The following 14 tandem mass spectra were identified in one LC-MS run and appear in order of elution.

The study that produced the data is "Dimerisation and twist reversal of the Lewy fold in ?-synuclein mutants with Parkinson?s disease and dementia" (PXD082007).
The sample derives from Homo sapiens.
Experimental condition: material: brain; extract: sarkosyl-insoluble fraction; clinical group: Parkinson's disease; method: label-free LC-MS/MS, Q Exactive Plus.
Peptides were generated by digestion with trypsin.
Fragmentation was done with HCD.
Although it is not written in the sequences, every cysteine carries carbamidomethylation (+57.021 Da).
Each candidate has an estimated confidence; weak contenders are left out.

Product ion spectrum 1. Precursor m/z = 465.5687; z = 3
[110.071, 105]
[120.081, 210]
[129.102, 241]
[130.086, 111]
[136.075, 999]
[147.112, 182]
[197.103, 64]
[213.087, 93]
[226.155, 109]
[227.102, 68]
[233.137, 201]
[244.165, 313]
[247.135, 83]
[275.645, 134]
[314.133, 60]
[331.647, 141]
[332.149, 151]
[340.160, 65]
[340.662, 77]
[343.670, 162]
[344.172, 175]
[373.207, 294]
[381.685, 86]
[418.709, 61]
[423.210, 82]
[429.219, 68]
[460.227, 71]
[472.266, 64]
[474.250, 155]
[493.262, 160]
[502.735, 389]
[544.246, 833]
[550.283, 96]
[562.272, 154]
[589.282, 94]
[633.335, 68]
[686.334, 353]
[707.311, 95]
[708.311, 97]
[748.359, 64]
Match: ARQHGPDGQGFPK [very strong]
PTMs: none | Calculated monoisotopic mass: 1393.6851 Da | Error: -0.6 ppm | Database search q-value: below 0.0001 | Species: Homo sapiens
Annotation:
[110.071, 105] [imm(H)]
[120.081, 210] [imm(F)]
[129.102, 241] [y1-H2O]
[130.086, 111] [y1-NH3]
[136.075, 999] [?]
[147.112, 182] [y1]
[197.103, 64] [?]
[213.087, 93] [?]
[226.155, 109] [y2-H2O]
[227.102, 68] [?]
[233.137, 201] [?]
[244.165, 313] [y2]
[247.135, 83] [b4++]
[275.645, 134] [b5++]
[314.133, 60] [?]
[331.647, 141] [?]
[332.149, 151] [?]
[340.160, 65] [?]
[340.662, 77] [?]
[343.670, 162] [?]
[344.172, 175] [?]
[373.207, 294] [?]
[381.685, 86] [b7++]
[418.709, 61] [?]
[423.210, 82] [y8++]
[429.219, 68] [?]
[460.227, 71] [?]
[472.266, 64] [?]
[474.250, 155] [?]
[493.262, 160] [b4]
[502.735, 389] [b10++]
[544.246, 833] [?]
[550.283, 96] [b5]
[562.272, 154] [?]
[589.282, 94] [?]
[633.335, 68] [y6]
[686.334, 353] [?]
[707.311, 95] [?]
[708.311, 97] [?]
[748.359, 64] [y7]

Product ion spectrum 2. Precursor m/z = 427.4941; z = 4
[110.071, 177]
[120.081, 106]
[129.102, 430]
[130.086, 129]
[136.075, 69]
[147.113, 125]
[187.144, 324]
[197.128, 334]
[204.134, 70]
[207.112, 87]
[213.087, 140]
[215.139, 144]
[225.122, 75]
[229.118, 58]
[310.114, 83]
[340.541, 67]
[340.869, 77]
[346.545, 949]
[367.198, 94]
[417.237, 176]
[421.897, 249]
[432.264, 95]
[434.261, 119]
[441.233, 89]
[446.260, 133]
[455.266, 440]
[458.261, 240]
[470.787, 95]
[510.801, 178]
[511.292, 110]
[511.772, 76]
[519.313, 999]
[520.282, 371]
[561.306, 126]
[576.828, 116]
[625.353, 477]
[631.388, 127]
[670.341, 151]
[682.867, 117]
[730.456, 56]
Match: KTLDPDPAIRRPAEK [strong]
PTMs: none | Calculated monoisotopic mass: 1705.9475 Da | Error: -0.1 ppm | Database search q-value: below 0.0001 | Species: Homo sapiens
Annotation:
[110.071, 177] [?]
[120.081, 106] [?]
[129.102, 430] [y1-H2O]
[130.086, 129] [y1-NH3]
[136.075, 69] [?]
[147.113, 125] [y1]
[187.144, 324] [int TL-CO]
[197.128, 334] [int TL-H2O]
[204.134, 70] [?]
[207.112, 87] [?]
[213.087, 140] [int DP]
[215.139, 144] [int TL]
[225.122, 75] [?]
[229.118, 58] [int LD]
[310.114, 83] [?]
[340.541, 67] [?]
[340.869, 77] [?]
[346.545, 949] [y9+++]
[367.198, 94] [?]
[417.237, 176] [y11+++]
[421.897, 249] [?]
[432.264, 95] [?]
[434.261, 119] [?]
[441.233, 89] [b4-NH3]
[446.260, 133] [?]
[455.266, 440] [?]
[458.261, 240] [b4]
[470.787, 95] [y8++]
[510.801, 178] [y9-NH3++]
[511.292, 110] [?]
[511.772, 76] [?]
[519.313, 999] [y9++]
[520.282, 371] [?]
[561.306, 126] [?]
[576.828, 116] [y10++]
[625.353, 477] [y11++]
[631.388, 127] [?]
[670.341, 151] [b6]
[682.867, 117] [y12++]
[730.456, 56] [?]

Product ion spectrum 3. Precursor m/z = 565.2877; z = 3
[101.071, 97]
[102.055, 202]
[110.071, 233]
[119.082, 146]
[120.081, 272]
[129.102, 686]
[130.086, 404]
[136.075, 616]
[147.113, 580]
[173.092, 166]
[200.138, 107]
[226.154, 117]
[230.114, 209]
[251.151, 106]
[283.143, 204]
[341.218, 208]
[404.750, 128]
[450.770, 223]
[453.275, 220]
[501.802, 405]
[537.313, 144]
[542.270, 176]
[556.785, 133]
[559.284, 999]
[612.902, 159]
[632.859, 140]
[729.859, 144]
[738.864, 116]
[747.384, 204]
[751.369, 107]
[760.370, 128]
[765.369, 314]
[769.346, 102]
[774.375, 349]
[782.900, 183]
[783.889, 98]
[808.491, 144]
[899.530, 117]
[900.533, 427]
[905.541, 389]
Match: EAETRAEFAERSVAK [strong]
PTMs: none | Calculated monoisotopic mass: 1692.8431 Da | Error: -1.1 ppm | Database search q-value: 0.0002
Annotation:
[101.071, 97] [?]
[102.055, 202] [a1]
[110.071, 233] [?]
[119.082, 146] [?]
[120.081, 272] [imm(F)]
[129.102, 686] [y1-H2O]
[130.086, 404] [y1-NH3]
[136.075, 616] [?]
[147.113, 580] [y1]
[173.092, 166] [a2]
[200.138, 107] [y2-H2O]
[226.154, 117] [?]
[230.114, 209] [?]
[251.151, 106] [?]
[283.143, 204] [?]
[341.218, 208] [?]
[404.750, 128] [?]
[450.770, 223] [?]
[453.275, 220] [?]
[501.802, 405] [?]
[537.313, 144] [?]
[542.270, 176] [?]
[556.785, 133] [?]
[559.284, 999] [precursor-H2O+++]
[612.902, 159] [?]
[632.859, 140] [?]
[729.859, 144] [b13-H2O++]
[738.864, 116] [b13++]
[747.384, 204] [y13++]
[751.369, 107] [?]
[760.370, 128] [?]
[765.369, 314] [b14-H2O++]
[769.346, 102] [b7-H2O]
[774.375, 349] [b14++]
[782.900, 183] [y14++]
[783.889, 98] [?]
[808.491, 144] [?]
[899.530, 117] [?]
[900.533, 427] [?]
[905.541, 389] [?]

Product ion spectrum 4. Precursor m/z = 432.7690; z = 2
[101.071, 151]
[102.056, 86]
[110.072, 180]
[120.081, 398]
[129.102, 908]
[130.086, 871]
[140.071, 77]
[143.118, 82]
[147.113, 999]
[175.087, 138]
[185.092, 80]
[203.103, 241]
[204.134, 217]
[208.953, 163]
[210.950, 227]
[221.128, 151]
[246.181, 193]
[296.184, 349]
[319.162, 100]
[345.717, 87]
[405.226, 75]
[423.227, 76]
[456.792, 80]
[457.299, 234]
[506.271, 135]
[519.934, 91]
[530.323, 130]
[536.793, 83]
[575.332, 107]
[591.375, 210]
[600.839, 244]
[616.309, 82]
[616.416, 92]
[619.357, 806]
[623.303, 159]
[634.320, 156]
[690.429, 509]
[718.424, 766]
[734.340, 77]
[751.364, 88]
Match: TFRTLVK [very strong]
PTMs: none | Calculated monoisotopic mass: 863.5229 Da | Error: +0.6 ppm | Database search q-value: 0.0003 | Species: Homo sapiens
Annotation:
[101.071, 151] [?]
[102.056, 86] [?]
[110.072, 180] [?]
[120.081, 398] [imm(F)]
[129.102, 908] [y1-H2O]
[130.086, 871] [y1-NH3]
[140.071, 77] [?]
[143.118, 82] [?]
[147.113, 999] [y1]
[175.087, 138] [?]
[185.092, 80] [?]
[203.103, 241] [?]
[204.134, 217] [?]
[208.953, 163] [?]
[210.950, 227] [?]
[221.128, 151] [a2]
[246.181, 193] [y2]
[296.184, 349] [?]
[319.162, 100] [?]
[345.717, 87] [?]
[405.226, 75] [b3]
[423.227, 76] [?]
[456.792, 80] [?]
[457.299, 234] [?]
[506.271, 135] [b4]
[519.934, 91] [?]
[530.323, 130] [?]
[536.793, 83] [?]
[575.332, 107] [?]
[591.375, 210] [?]
[600.839, 244] [?]
[616.309, 82] [?]
[616.416, 92] [y5]
[619.357, 806] [b5]
[623.303, 159] [?]
[634.320, 156] [?]
[690.429, 509] [a6]
[718.424, 766] [b6]
[734.340, 77] [?]
[751.364, 88] [?]

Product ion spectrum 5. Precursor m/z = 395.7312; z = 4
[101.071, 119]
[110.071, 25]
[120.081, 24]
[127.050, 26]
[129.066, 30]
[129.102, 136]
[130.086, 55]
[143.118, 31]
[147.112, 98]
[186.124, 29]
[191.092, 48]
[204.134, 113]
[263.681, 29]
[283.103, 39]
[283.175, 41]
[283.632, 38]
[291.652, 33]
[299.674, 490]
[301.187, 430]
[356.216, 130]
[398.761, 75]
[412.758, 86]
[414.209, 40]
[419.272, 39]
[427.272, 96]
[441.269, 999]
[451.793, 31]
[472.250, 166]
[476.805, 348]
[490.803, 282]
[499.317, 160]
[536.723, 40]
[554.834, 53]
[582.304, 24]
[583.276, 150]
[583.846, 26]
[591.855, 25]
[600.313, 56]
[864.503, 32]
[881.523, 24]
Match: LRRGDIIGVQGNPGK [very strong]
PTMs: none | Calculated monoisotopic mass: 1578.8954 Da | Error: +0.2 ppm | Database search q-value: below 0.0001 | Species: Homo sapiens
Annotation:
[101.071, 119] [imm(Q)]
[110.071, 25] [?]
[120.081, 24] [?]
[127.050, 26] [?]
[129.066, 30] [?]
[129.102, 136] [y1-H2O]
[130.086, 55] [y1-NH3]
[143.118, 31] [?]
[147.112, 98] [y1]
[186.124, 29] [y2-H2O]
[191.092, 48] [?]
[204.134, 113] [y2]
[263.681, 29] [?]
[283.103, 39] [?]
[283.175, 41] [y3-H2O]
[283.632, 38] [?]
[291.652, 33] [?]
[299.674, 490] [b5++]
[301.187, 430] [y3]
[356.216, 130] [b6++]
[398.761, 75] [?]
[412.758, 86] [b7++]
[414.209, 40] [?]
[419.272, 39] [?]
[427.272, 96] [?]
[441.269, 999] [b8++]
[451.793, 31] [?]
[472.250, 166] [y5]
[476.805, 348] [?]
[490.803, 282] [b9++]
[499.317, 160] [?]
[536.723, 40] [?]
[554.834, 53] [b10++]
[582.304, 24] [?]
[583.276, 150] [?]
[583.846, 26] [?]
[591.855, 25] [?]
[600.313, 56] [y6]
[864.503, 32] [b8-NH3]
[881.523, 24] [b8]

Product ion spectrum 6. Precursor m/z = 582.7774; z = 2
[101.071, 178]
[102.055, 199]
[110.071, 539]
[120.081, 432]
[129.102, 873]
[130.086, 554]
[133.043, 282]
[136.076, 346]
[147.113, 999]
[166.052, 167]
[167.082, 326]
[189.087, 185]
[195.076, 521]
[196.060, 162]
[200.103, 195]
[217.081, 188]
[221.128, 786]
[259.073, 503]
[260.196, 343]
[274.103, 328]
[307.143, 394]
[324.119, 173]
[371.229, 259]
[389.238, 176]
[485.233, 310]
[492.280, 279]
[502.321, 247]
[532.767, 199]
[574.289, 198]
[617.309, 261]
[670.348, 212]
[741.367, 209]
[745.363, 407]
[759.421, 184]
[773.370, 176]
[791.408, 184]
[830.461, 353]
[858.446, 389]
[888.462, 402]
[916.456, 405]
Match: EM(+15.99)EEQIEIK [very strong]
PTMs: oxidation on M2 | Calculated monoisotopic mass: 1163.5380 Da | Error: +1.9 ppm | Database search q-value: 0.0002 | Species: Homo sapiens
Annotation:
[101.071, 178] [imm(Q)]
[102.055, 199] [a1]
[110.071, 539] [?]
[120.081, 432] [?]
[129.102, 873] [y1-H2O]
[130.086, 554] [y1-NH3]
[133.043, 282] [?]
[136.076, 346] [?]
[147.113, 999] [y1]
[166.052, 167] [?]
[167.082, 326] [?]
[189.087, 185] [?]
[195.076, 521] [?]
[196.060, 162] [?]
[200.103, 195] [?]
[217.081, 188] [?]
[221.128, 786] [?]
[259.073, 503] [b2-H2O]
[260.196, 343] [y2]
[274.103, 328] [?]
[307.143, 394] [?]
[324.119, 173] [?]
[371.229, 259] [y3-H2O]
[389.238, 176] [y3]
[485.233, 310] [?]
[492.280, 279] [?]
[502.321, 247] [y4]
[532.767, 199] [?]
[574.289, 198] [?]
[617.309, 261] [?]
[670.348, 212] [?]
[741.367, 209] [?]
[745.363, 407] [?]
[759.421, 184] [y6]
[773.370, 176] [?]
[791.408, 184] [?]
[830.461, 353] [?]
[858.446, 389] [?]
[888.462, 402] [y7]
[916.456, 405] [?]

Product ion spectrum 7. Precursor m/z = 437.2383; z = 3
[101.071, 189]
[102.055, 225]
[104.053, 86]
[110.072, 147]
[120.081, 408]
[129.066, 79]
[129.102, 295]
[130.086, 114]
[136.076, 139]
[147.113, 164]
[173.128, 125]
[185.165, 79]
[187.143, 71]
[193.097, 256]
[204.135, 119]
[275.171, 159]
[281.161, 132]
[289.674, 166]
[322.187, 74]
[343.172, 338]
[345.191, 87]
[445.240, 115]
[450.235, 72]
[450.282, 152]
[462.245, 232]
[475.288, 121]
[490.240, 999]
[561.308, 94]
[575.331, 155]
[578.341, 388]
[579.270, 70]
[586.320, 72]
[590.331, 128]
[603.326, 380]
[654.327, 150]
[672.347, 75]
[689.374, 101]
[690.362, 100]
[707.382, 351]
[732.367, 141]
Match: RDAFLEQFRK [very strong]
PTMs: none | Calculated monoisotopic mass: 1308.6939 Da | Error: -0.6 ppm | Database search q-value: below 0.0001 | Species: Homo sapiens
Annotation:
[101.071, 189] [imm(Q)]
[102.055, 225] [imm(E)]
[104.053, 86] [?]
[110.072, 147] [?]
[120.081, 408] [imm(F)]
[129.066, 79] [?]
[129.102, 295] [y1-H2O]
[130.086, 114] [y1-NH3]
[136.076, 139] [?]
[147.113, 164] [y1]
[173.128, 125] [?]
[185.165, 79] [?]
[187.143, 71] [?]
[193.097, 256] [?]
[204.135, 119] [?]
[275.171, 159] [?]
[281.161, 132] [y4-NH3++]
[289.674, 166] [y4++]
[322.187, 74] [?]
[343.172, 338] [b3]
[345.191, 87] [y5-H2O++]
[445.240, 115] [?]
[450.235, 72] [?]
[450.282, 152] [y3]
[462.245, 232] [a4]
[475.288, 121] [?]
[490.240, 999] [b4]
[561.308, 94] [?]
[575.331, 155] [a5]
[578.341, 388] [y4]
[579.270, 70] [?]
[586.320, 72] [?]
[590.331, 128] [?]
[603.326, 380] [b5]
[654.327, 150] [?]
[672.347, 75] [?]
[689.374, 101] [y5-H2O]
[690.362, 100] [y5-NH3]
[707.382, 351] [y5]
[732.367, 141] [b6]

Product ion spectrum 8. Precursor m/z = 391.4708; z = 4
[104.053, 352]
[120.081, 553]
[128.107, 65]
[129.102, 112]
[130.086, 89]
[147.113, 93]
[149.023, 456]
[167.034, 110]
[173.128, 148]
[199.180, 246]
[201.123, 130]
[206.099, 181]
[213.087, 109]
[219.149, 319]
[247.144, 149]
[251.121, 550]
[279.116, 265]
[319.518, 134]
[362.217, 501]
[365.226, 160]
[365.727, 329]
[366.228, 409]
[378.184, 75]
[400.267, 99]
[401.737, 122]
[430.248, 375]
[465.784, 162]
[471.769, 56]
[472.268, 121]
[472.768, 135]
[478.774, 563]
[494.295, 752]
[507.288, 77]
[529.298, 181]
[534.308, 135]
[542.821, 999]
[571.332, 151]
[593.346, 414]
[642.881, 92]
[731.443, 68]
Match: MFVTPGAGRFVPRK [very strong]
PTMs: none | Calculated monoisotopic mass: 1561.8551 Da | Error: -0.7 ppm | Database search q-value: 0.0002 | Species: Homo sapiens
Annotation:
[104.053, 352] [imm(M)]
[120.081, 553] [imm(F)]
[128.107, 65] [?]
[129.102, 112] [y1-H2O]
[130.086, 89] [y1-NH3]
[147.113, 93] [y1]
[149.023, 456] [?]
[167.034, 110] [?]
[173.128, 148] [int VT-CO]
[199.180, 246] [?]
[201.123, 130] [int VT]
[206.099, 181] [?]
[213.087, 109] [?]
[219.149, 319] [int FV-CO]
[247.144, 149] [int FV]
[251.121, 550] [a2]
[279.116, 265] [b2]
[319.518, 134] [?]
[362.217, 501] [y10+++]
[365.226, 160] [?]
[365.727, 329] [?]
[366.228, 409] [?]
[378.184, 75] [b3]
[400.267, 99] [y3]
[401.737, 122] [?]
[430.248, 375] [?]
[465.784, 162] [y8++]
[471.769, 56] [?]
[472.268, 121] [?]
[472.768, 135] [?]
[478.774, 563] [?]
[494.295, 752] [y9++]
[507.288, 77] [?]
[529.298, 181] [?]
[534.308, 135] [y10-NH3++]
[542.821, 999] [y10++]
[571.332, 151] [?]
[593.346, 414] [y11++]
[642.881, 92] [y12++]
[731.443, 68] [?]

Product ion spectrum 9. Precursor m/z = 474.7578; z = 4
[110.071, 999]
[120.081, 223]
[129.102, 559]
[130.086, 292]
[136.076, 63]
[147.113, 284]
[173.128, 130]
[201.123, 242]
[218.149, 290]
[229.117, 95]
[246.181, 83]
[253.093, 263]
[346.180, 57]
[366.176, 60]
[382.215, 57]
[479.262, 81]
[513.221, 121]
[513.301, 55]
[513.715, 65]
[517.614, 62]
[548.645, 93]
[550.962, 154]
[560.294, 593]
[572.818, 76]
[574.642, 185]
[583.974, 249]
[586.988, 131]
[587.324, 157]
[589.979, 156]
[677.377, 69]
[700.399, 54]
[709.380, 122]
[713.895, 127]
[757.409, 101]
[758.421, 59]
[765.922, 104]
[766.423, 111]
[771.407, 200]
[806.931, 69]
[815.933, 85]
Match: HDLLLARTIGDRMGEAK [strong]
PTMs: none | Calculated monoisotopic mass: 1895.0047 Da | Error: -1.4 ppm | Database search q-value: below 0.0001 | Species: Homo sapiens
Annotation:
[110.071, 999] [imm(H)]
[120.081, 223] [?]
[129.102, 559] [y1-H2O]
[130.086, 292] [y1-NH3]
[136.076, 63] [?]
[147.113, 284] [y1]
[173.128, 130] [?]
[201.123, 242] [y2-NH3]
[218.149, 290] [y2]
[229.117, 95] [int DL]
[246.181, 83] [?]
[253.093, 263] [b2]
[346.180, 57] [y6++]
[366.176, 60] [b3]
[382.215, 57] [?]
[479.262, 81] [b4]
[513.221, 121] [?]
[513.301, 55] [?]
[513.715, 65] [?]
[517.614, 62] [?]
[548.645, 93] [y15+++]
[550.962, 154] [?]
[560.294, 593] [b15+++]
[572.818, 76] [?]
[574.642, 185] [?]
[583.974, 249] [b16+++]
[586.988, 131] [y16+++]
[587.324, 157] [y16+++ M+1]
[589.979, 156] [?]
[677.377, 69] [?]
[700.399, 54] [?]
[709.380, 122] [y13++]
[713.895, 127] [?]
[757.409, 101] [y14-NH3++]
[758.421, 59] [?]
[765.922, 104] [y14++]
[766.423, 111] [y14++ M+1]
[771.407, 200] [?]
[806.931, 69] [?]
[815.933, 85] [?]

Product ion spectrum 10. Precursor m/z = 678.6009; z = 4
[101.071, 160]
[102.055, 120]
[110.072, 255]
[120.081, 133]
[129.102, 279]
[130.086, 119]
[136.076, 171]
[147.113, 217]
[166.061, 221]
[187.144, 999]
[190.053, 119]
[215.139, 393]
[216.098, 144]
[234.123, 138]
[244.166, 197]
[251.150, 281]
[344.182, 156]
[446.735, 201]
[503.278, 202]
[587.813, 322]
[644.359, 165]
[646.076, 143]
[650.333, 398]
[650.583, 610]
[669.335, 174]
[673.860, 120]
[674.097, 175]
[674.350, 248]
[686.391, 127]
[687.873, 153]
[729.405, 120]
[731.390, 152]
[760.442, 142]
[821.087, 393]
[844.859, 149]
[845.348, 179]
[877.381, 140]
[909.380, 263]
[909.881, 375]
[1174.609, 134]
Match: IHDLREQLMNSSLGSGTASLRSNPK [strong]
PTMs: none | Calculated monoisotopic mass: 2710.3821 Da | Error: -2.8 ppm | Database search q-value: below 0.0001 | Species: Homo sapiens
Annotation:
[101.071, 160] [imm(Q)]
[102.055, 120] [imm(E)]
[110.072, 255] [imm(H)]
[120.081, 133] [?]
[129.102, 279] [y1-H2O]
[130.086, 119] [y1-NH3]
[136.076, 171] [?]
[147.113, 217] [y1]
[166.061, 221] [?]
[187.144, 999] [?]
[190.053, 119] [?]
[215.139, 393] [?]
[216.098, 144] [?]
[234.123, 138] [?]
[244.166, 197] [y2]
[251.150, 281] [b2]
[344.182, 156] [?]
[446.735, 201] [b7++]
[503.278, 202] [b8++]
[587.813, 322] [y12++]
[644.359, 165] [y13++]
[646.076, 143] [?]
[650.333, 398] [y24++++]
[650.583, 610] [y24++++ M+1]
[669.335, 174] [b11++]
[673.860, 120] [?]
[674.097, 175] [precursor-H2O++++]
[674.350, 248] [precursor-NH3++++]
[686.391, 127] [?]
[687.873, 153] [y14++]
[729.405, 120] [?]
[731.390, 152] [y15++]
[760.442, 142] [?]
[821.087, 393] [y23+++]
[844.859, 149] [?]
[845.348, 179] [?]
[877.381, 140] [?]
[909.380, 263] [?]
[909.881, 375] [?]
[1174.609, 134] [y12]

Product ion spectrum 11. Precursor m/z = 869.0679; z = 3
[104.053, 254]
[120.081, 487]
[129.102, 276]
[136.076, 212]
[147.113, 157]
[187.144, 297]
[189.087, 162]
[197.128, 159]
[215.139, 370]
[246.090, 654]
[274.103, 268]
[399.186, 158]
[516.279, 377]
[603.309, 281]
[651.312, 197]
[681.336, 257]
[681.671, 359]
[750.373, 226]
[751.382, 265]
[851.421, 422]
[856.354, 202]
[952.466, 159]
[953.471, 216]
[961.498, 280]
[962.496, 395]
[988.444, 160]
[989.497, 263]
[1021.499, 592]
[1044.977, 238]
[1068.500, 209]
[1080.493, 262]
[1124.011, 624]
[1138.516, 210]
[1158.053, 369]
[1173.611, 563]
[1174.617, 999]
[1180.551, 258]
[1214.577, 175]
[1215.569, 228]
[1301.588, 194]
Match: MNLSAIQDREICCYSISCKEK [strong]
PTMs: only the fixed ones | Calculated monoisotopic mass: 2604.1805 Da | Error: +0.5 ppm | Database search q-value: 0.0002
Annotation:
[104.053, 254] [imm(M)]
[120.081, 487] [?]
[129.102, 276] [y1-H2O]
[136.076, 212] [imm(Y)]
[147.113, 157] [y1]
[187.144, 297] [?]
[189.087, 162] [?]
[197.128, 159] [?]
[215.139, 370] [?]
[246.090, 654] [b2]
[274.103, 268] [?]
[399.186, 158] [?]
[516.279, 377] [?]
[603.309, 281] [?]
[651.312, 197] [y5]
[681.336, 257] [?]
[681.671, 359] [?]
[750.373, 226] [?]
[751.382, 265] [?]
[851.421, 422] [y7]
[856.354, 202] [?]
[952.466, 159] [?]
[953.471, 216] [?]
[961.498, 280] [?]
[962.496, 395] [?]
[988.444, 160] [y15++]
[989.497, 263] [?]
[1021.499, 592] [?]
[1044.977, 238] [y16++]
[1068.500, 209] [?]
[1080.493, 262] [y17++]
[1124.011, 624] [y18++]
[1138.516, 210] [?]
[1158.053, 369] [?]
[1173.611, 563] [?]
[1174.617, 999] [?]
[1180.551, 258] [y19++]
[1214.577, 175] [?]
[1215.569, 228] [?]
[1301.588, 194] [?]

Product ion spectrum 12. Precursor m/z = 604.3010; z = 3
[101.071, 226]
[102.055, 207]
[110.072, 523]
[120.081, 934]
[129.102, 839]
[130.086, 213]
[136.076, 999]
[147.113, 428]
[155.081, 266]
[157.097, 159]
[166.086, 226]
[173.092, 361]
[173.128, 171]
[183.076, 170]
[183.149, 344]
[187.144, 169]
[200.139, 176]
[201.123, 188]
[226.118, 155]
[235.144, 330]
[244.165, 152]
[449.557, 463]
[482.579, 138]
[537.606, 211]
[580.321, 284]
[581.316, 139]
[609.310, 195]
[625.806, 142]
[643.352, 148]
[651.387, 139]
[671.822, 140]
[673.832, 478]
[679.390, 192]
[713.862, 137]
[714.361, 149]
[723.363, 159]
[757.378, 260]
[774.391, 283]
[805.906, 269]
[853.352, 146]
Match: EAPSIENHFRVHEVF [strong]
PTMs: none | Calculated monoisotopic mass: 1809.8798 Da | Error: +0.7 ppm | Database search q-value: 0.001 | Species: Homo sapiens
Annotation:
[101.071, 226] [?]
[102.055, 207] [a1]
[110.072, 523] [imm(H)]
[120.081, 934] [imm(F)]
[129.102, 839] [?]
[130.086, 213] [?]
[136.076, 999] [?]
[147.113, 428] [?]
[155.081, 266] [?]
[157.097, 159] [?]
[166.086, 226] [y1]
[173.092, 361] [a2]
[173.128, 171] [?]
[183.076, 170] [b2-H2O]
[183.149, 344] [?]
[187.144, 169] [?]
[200.139, 176] [?]
[201.123, 188] [?]
[226.118, 155] [?]
[235.144, 330] [?]
[244.165, 152] [?]
[449.557, 463] [?]
[482.579, 138] [?]
[537.606, 211] [y13+++]
[580.321, 284] [?]
[581.316, 139] [?]
[609.310, 195] [?]
[625.806, 142] [?]
[643.352, 148] [?]
[651.387, 139] [?]
[671.822, 140] [?]
[673.832, 478] [?]
[679.390, 192] [?]
[713.862, 137] [y11++]
[714.361, 149] [y11++ M+1]
[723.363, 159] [?]
[757.378, 260] [y12++]
[774.391, 283] [?]
[805.906, 269] [y13++]
[853.352, 146] [?]

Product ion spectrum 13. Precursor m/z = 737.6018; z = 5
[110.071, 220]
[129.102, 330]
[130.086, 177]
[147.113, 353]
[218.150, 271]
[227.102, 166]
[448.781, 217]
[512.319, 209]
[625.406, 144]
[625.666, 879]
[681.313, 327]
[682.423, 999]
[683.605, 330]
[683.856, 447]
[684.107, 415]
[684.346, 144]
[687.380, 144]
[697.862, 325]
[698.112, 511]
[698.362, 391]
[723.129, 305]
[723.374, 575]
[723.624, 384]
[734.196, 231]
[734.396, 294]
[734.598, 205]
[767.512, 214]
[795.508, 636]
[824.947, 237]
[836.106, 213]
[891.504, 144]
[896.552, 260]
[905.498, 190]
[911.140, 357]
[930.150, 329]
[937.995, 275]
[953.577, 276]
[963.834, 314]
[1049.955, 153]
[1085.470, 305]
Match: RLLELGITGPEGHVLSHPEEVEAEAVYRAVTIAK [strong]
PTMs: none | Calculated monoisotopic mass: 3682.9683 Da | Error: +1.2 ppm | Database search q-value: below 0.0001 | Species: Homo sapiens
Annotation:
[110.071, 220] [imm(H)]
[129.102, 330] [y1-H2O]
[130.086, 177] [y1-NH3]
[147.113, 353] [y1]
[218.150, 271] [y2]
[227.102, 166] [int PE]
[448.781, 217] [b8++]
[512.319, 209] [b4]
[625.406, 144] [b5]
[625.666, 879] [y17+++]
[681.313, 327] [?]
[682.423, 999] [b6]
[683.605, 330] [?]
[683.856, 447] [?]
[684.107, 415] [?]
[684.346, 144] [?]
[687.380, 144] [b13++]
[697.862, 325] [?]
[698.112, 511] [?]
[698.362, 391] [?]
[723.129, 305] [?]
[723.374, 575] [?]
[723.624, 384] [?]
[734.196, 231] [precursor-NH3^5]
[734.396, 294] [precursor-NH3^5 M+1]
[734.598, 205] [precursor-NH3^5 M+2]
[767.512, 214] [a7]
[795.508, 636] [b7]
[824.947, 237] [y15++]
[836.106, 213] [?]
[891.504, 144] [?]
[896.552, 260] [b8]
[905.498, 190] [b17++]
[911.140, 357] [y25+++]
[930.150, 329] [y26+++]
[937.995, 275] [y17++]
[953.577, 276] [b9]
[963.834, 314] [y27+++]
[1049.955, 153] [?]
[1085.470, 305] [?]

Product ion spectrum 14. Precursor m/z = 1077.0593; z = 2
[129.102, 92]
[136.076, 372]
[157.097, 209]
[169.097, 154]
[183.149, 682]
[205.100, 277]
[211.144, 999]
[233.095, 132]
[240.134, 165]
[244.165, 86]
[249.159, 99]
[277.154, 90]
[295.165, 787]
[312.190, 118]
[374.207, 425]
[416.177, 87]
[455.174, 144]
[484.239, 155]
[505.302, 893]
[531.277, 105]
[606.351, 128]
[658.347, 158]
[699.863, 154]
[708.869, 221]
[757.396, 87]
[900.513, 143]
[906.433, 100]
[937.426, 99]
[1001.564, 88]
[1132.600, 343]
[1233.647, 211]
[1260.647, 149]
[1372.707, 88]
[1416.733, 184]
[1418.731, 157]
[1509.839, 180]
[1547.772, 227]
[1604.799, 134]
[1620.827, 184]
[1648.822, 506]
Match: TMPAAMFRLLTGQETPLYI [strong]
PTMs: none | Calculated monoisotopic mass: 2152.1061 Da | Error: -0.9 ppm | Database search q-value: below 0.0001 | Species: Homo sapiens
Annotation:
[129.102, 92] [?]
[136.076, 372] [imm(Y)]
[157.097, 209] [?]
[169.097, 154] [int PA]
[183.149, 682] [int PL-CO]
[205.100, 277] [a2]
[211.144, 999] [int PL]
[233.095, 132] [b2]
[240.134, 165] [int PAA]
[244.165, 86] [?]
[249.159, 99] [?]
[277.154, 90] [y2-H2O]
[295.165, 787] [y2]
[312.190, 118] [int TPL]
[374.207, 425] [int PLY]
[416.177, 87] [int TGQE]
[455.174, 144] [?]
[484.239, 155] [?]
[505.302, 893] [y4]
[531.277, 105] [?]
[606.351, 128] [y5]
[658.347, 158] [?]
[699.863, 154] [?]
[708.869, 221] [?]
[757.396, 87] [?]
[900.513, 143] [?]
[906.433, 100] [b8]
[937.426, 99] [?]
[1001.564, 88] [?]
[1132.600, 343] [b10]
[1233.647, 211] [b11]
[1260.647, 149] [?]
[1372.707, 88] [?]
[1416.733, 184] [?]
[1418.731, 157] [b13]
[1509.839, 180] [?]
[1547.772, 227] [b14]
[1604.799, 134] [?]
[1620.827, 184] [a15]
[1648.822, 506] [b15]